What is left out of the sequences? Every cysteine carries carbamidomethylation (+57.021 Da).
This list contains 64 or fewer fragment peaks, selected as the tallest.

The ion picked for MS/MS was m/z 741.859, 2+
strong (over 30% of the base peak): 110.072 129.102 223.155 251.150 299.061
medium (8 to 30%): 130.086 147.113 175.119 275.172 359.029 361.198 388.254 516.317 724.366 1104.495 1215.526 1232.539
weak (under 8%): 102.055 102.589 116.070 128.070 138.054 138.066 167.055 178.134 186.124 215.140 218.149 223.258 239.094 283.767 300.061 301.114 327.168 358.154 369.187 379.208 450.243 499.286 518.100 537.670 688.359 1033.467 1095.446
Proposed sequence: HIQAGQCGN(+0.98)QIGAK
Chance of being right: 0.45
Other possibilities: HLQAGQCGN(+0.98)QIGAK (0.45)
Mass alone cannot separate the I and L versions.
Neutral mass: 1481.703 Da
Annotation (top candidate): 223.155 (a2); 251.150 (b2); 110.072 (H immonium); 129.102 (y1-18); 516.317 (y5); 147.113 (y1); 275.172 (y3); 361.198 (b3-18); 1215.526 (y12-17); 388.254 (y4); 1104.495 (y11); 130.086 (y1-17); 1033.467 (y10); 379.208 (b3); 499.286 (y5-17); 1095.446 (b10); 218.149 (y2); 450.243 (b4); 688.359 (y7); 301.114 (internal-GN(+0.98)Q)

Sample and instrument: The biological source of the sample is Homo sapiens. Acquired with HCD fragmentation.